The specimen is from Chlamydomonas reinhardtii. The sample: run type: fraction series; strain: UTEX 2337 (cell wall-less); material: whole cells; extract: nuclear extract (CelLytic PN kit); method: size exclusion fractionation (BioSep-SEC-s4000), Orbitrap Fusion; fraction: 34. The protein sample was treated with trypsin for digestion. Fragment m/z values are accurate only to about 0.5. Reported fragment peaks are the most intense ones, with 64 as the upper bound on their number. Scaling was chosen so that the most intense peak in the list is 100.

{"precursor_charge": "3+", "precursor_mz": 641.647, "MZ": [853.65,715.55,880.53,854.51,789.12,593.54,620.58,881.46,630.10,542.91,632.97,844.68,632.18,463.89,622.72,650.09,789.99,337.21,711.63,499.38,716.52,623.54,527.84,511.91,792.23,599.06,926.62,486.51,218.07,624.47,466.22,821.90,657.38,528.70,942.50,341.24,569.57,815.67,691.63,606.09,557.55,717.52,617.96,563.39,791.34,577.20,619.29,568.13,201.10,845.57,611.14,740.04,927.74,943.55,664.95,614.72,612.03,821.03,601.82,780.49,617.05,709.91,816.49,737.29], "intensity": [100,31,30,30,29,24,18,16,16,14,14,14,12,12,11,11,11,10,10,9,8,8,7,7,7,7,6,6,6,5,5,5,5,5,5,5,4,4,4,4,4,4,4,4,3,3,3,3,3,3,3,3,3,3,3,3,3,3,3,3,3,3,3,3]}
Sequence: GC[Carbamidomethyl]EM[Oxidation]MLTSAPIKAEAGLK - moderate; GC[Carbamidomethyl]EMM[Oxidation]LTSAPIKAEAGLK - very weak
Protein: Uncharacterized protein (CHLRE_16g695050v5, A0A2K3CS97)
Taxon: Chlamydomonas reinhardtii
Observed mass: 1921.919 Da
Peak assignments (best match):
218.07 → b2
463.89 → y9^2+
542.91 → y11^2+
593.54 → y12^2+
622.72 → y17^3+
650.09 → y13^2+
715.55 → y14^2+
789.12 → y15^2+
844.68 → y16-H2O^2+
853.65 → y16^2+
926.62 → y9
927.74 → y9 13C